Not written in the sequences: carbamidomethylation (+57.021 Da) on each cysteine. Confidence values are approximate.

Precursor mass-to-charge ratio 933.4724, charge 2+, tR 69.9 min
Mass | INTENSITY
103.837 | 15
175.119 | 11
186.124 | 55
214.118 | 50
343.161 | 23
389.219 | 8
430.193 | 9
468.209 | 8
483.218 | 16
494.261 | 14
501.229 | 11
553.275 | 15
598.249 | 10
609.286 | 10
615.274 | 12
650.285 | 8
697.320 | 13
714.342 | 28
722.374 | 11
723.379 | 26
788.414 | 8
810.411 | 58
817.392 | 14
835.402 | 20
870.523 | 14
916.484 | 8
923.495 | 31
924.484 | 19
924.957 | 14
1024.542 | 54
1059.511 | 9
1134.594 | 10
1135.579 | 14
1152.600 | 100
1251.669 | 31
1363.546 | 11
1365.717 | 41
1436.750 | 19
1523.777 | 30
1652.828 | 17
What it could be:
  NVESANVQTLSGLNTYR | low
  NVESANVQTISGLNTYR | low
Measured neutral mass: 1864.930 Da
What each peak is for the first candidate:
- 175.119: y1
- 553.275: y4
- 723.379: y6
- 810.411: y7
- 923.495: y8
- 1024.542: y9
- 1152.600: y10
- 1251.669: y11
- 1365.717: y12
- 1436.750: y13
- 1523.777: y14
- 1652.828: y15
- 214.118: b2
- 343.161: b3
- 430.193: b4
- 501.229: b5
- 615.274: b6
- 714.342: b7
- 1134.594: y10-H2O
- 1135.579: y10-NH3
- 483.218: b5-H2O
- 598.249: b6-NH3
- 697.320: b7-NH3
- 186.124: a2
- 924.957: p-NH3(2+)

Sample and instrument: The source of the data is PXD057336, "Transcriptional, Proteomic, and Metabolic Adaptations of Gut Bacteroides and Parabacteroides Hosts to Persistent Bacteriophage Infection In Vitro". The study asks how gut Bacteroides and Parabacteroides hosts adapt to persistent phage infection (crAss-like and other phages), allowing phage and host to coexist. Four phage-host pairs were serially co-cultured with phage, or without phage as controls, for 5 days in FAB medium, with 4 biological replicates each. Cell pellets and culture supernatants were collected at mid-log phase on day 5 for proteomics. The proteins underwent trypsin digestion. How were the spectra acquired? On Orbitrap Exploris 480, using HCD.